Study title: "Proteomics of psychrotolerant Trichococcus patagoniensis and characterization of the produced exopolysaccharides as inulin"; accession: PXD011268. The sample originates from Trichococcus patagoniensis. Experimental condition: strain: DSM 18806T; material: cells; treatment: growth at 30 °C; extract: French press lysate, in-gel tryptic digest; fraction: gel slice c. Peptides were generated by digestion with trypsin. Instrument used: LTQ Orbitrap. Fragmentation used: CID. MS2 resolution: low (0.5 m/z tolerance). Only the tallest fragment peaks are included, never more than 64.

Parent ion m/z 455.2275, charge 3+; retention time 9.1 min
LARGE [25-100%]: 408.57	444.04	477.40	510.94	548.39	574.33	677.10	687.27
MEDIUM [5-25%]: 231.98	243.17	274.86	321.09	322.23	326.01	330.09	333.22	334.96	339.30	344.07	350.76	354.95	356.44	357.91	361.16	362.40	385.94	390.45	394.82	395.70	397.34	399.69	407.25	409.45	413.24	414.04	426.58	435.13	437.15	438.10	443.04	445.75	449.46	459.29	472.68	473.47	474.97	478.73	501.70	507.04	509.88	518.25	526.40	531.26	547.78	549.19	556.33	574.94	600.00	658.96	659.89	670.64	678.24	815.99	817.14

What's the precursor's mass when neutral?
In daltons, 1362.661, from (m/z − 1.00728) × 3.

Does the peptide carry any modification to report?
Negative.

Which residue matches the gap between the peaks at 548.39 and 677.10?
Subtraction gives 128.71, which matches the residue mass of glutamate (E) (129.04).

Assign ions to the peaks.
{"477.40": "y(4)", "548.39": "y(5) +A", "677.10": "y(6) +E", "339.30": "y(6)²⁺", "395.70": "y(7)²⁺ +L", "687.27": "b(7)", "408.57": "b(8)²⁺ +E", "444.04": "b(9)²⁺ +A", "459.29": "y(4)-H2O", "531.26": "y(5)-NH3", "344.07": "b(7)²⁺ or y(3)-H2O", "574.33": "y(11)²⁺ or b(6)", "449.46": "prec-H2O³⁺", "678.24": "y(6) M+1"}

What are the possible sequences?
{"TDKGATLEADQSK": 0.99}

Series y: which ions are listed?
y4, y5, y6 and y7.

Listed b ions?
b7, b8 and b9.